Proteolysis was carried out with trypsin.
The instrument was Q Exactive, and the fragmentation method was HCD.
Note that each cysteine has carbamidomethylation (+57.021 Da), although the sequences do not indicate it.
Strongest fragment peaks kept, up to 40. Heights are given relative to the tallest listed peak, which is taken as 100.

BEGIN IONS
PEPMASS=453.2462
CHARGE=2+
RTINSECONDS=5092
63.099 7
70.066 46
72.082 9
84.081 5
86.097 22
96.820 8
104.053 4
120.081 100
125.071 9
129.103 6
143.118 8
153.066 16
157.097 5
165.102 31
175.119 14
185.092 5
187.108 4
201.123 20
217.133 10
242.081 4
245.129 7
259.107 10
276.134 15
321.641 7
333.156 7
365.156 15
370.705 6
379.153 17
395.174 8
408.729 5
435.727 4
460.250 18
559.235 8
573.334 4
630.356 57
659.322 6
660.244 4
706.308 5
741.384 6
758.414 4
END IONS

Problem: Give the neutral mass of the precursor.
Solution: 904.478 Da, from (m/z − 1.00728) × 2.

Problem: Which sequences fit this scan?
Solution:
1. FQGIGVER | confident, 99%

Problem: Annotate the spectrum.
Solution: V immonium (72.08), L/I immonium (86.10), F immonium (120.08), int(GV-CO) (129.10), int(GV) (157.10), y1 (175.12), b2-NH3 (259.11), b2 (276.13), b3 (333.16), y7-H2O++ (370.71), y4 (460.25), y5 (573.33), y6 (630.36), y7-NH3 (741.38), y7 (758.41)

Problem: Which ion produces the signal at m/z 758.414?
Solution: The annotation at m/z 758.414 is y7, which stands for the last 7 residues (QGIGVER), charge 1+.

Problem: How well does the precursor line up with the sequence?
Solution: Compared with the calculated m/z (453.2456), the error amounts to +1.3 ppm.